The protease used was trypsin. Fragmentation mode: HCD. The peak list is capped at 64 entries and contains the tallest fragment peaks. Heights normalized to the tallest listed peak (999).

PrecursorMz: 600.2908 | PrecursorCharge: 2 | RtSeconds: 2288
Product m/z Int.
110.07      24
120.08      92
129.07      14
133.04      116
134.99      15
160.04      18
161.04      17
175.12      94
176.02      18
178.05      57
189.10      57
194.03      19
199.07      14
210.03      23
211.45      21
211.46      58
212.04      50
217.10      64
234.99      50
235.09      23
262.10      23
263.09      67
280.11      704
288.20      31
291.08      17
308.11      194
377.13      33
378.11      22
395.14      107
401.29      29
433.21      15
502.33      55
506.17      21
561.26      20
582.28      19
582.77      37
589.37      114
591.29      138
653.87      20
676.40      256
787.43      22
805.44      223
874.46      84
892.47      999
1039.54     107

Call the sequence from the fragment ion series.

Charge 2+ and m/z 600.2908 put the neutral mass of the precursor at 1198.567 Da.

With water plus a proton (19.018) as the starting point, the y ladder from the C-terminus reads:
y1 175.12: +156.10 = R
y2 288.20: +113.08 = L/I
y3 401.29: +113.09 = L/I
y4 502.33: +101.04 = T
y5 589.37: +87.04 = S
y6 676.40: +87.03 = S
y7 805.44: +129.04 = E
y8 892.47: +87.03 = S
y9 1039.54: +147.07 = F
From the last y ion to the intact peptide (MH+): 160.03 = C(+57.02)

b series, N-terminal end first, starting from the mass of a proton (1.007):
b2 308.11: +307.10 = perhaps C(+57.02) + F (order unknown)
b3 395.14: +87.03 = S

The spectrum matches C(cam)FSESSTLLR, whose calculated mass is 1198.565 Da. Caveat: nothing in these steps tells L from I.

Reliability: very high
Annotated peaks: 120.08 (immonium F), 133.04 (a1), 175.12 (y1), 280.11 (a2), 288.20 (y2), 308.11 (b2), 377.13 (b3-H2O), 395.14 (b3), 401.29 (y3), 502.33 (y4), 506.17 (b4-H2O), 589.37 (y5), 591.29 (precursor-H2O^2), 676.40 (y6), 787.43 (y7-H2O), 805.44 (y7), 874.46 (y8-H2O), 892.47 (y8), 1039.54 (y9)